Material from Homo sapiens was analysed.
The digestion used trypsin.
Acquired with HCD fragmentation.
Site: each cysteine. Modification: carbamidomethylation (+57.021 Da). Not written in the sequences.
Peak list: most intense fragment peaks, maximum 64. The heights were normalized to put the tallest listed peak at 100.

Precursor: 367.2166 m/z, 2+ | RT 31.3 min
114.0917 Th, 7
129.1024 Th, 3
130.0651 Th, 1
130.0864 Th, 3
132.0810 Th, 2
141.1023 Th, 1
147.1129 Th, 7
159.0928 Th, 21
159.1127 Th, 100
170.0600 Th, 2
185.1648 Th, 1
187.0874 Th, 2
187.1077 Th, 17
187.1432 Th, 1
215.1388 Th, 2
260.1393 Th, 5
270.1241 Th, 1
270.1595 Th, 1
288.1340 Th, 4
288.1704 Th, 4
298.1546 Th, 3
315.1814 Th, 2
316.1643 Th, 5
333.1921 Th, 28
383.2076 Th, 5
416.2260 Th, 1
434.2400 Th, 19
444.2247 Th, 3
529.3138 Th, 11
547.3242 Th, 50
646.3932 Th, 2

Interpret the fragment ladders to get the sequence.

The 2+ precursor ion, m/z 367.2166, has neutral mass 732.419 Da.

Reading the y ions from the C-terminus, with water plus a proton (19.018) as the start:
y1 147.1129: +128.0951 = K
y2 333.1921: +186.0792 = W
y3 434.2400: +101.0479 = T
y4 547.3242: +113.0842 = L/I
y5 646.3932: +99.0690 = V
From the final y ion to the full peptide (MH+): 87.03 = S

Matched peptide: SVLTWK. Calculated mass: 732.417 Da. The ladders do not distinguish L from I.

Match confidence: 99%
Peaks accounted for: y1 = 147.11; y2 = 333.19; y3 = 434.24; y4 = 547.32; y5 = 646.39; b2 = 187.11; y1-H2O = 129.10; y1-NH3 = 130.09; y2-H2O = 315.18; y2-NH3 = 316.16; y3-H2O = 416.23; y4-H2O = 529.31; a2 = 159.11; int(LT-CO) = 187.14; int(LT) = 215.14; int(TW-CO) = 260.14; int(TW-H2O) = 270.12; int(TW) = 288.13; imm(W) = 159.09